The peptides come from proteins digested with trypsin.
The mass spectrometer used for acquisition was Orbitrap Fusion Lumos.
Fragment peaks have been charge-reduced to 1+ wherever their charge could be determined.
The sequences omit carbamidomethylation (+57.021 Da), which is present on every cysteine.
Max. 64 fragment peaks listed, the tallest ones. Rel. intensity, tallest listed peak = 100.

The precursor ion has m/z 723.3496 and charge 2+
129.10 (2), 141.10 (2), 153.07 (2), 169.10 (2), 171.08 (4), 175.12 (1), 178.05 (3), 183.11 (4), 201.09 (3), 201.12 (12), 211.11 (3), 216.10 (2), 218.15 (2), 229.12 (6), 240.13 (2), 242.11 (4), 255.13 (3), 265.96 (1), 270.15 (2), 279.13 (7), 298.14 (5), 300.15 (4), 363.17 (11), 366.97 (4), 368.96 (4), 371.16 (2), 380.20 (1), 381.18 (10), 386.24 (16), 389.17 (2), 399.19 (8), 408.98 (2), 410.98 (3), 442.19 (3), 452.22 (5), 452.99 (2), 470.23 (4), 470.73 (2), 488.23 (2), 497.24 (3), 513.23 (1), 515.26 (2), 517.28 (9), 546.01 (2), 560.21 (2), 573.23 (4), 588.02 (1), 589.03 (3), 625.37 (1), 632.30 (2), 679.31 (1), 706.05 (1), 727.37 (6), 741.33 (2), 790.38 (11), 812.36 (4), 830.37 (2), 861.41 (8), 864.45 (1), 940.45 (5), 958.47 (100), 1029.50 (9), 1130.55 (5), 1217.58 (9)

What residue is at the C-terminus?
Lysine, K.

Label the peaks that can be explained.
218.15 y2 +AK, 386.24 y4 +PA, 517.28 y5 +M, 632.30 y6 +D, 790.38 y8 +GT, 861.41 y9 +A, 958.47 y10 +P, 1029.50 y11 +A, 515.26 y11^2, 1130.55 y12 +T, 1217.58 y13 +S, 229.12 b2 +EV, 488.23 b5 +STA, 129.10 y1-H2O, 940.45 y10-H2O, 470.73 y10-H2O^2, 211.11 b2-H2O, 298.14 b3-H2O, 399.19 b4-H2O, 470.23 b5-H2O, 201.12 a2, 141.10 internal-AP-CO, 169.10 internal-AP, 240.13 internal-APA, 270.15 internal-TAP, 442.19 internal-PAGTD, 573.23 internal-PAGTDM

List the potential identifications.
1. EVSTAPAGTDMPAAK	near certain

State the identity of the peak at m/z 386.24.
m/z 386.24 = y4; the last 4 residues (PAAK), charge 1+.

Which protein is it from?
Polycomb protein EED (Eed, Q921E6), residues 5 to 19.

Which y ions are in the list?
y2, y4, y5, y6, y8, y9, y10, y11, y12 and y13.